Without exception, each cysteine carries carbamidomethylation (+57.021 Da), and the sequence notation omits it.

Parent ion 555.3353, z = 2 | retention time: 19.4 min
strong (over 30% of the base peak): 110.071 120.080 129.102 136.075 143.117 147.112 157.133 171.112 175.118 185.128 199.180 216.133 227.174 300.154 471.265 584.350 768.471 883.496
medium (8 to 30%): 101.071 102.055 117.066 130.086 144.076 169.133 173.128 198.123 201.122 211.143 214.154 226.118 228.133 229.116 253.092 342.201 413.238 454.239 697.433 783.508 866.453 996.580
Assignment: ILDALLPQAR
Confidence: 99%
Theoretical neutral mass: 1108.6604 Da; Precursor error: -4.0 ppm; Bonds covered: 7 of 9; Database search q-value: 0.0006; Observed mass: 1108.656 Da
Matched peaks: y1 = 175.118 | y4 = 471.265 | y5 = 584.350 | y6 = 697.433 | y7 = 768.471 | y8 = 883.496 | y9 = 996.580 | b2 = 227.174 | b3 = 342.201 | b4 = 413.238 | y4-NH3 = 454.239 | a2 = 199.180 | internal-LDA = 300.154 | Q immonium = 101.071

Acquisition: Protease: trypsin. Spectra were recorded on Q Exactive HF using HCD fragmentation.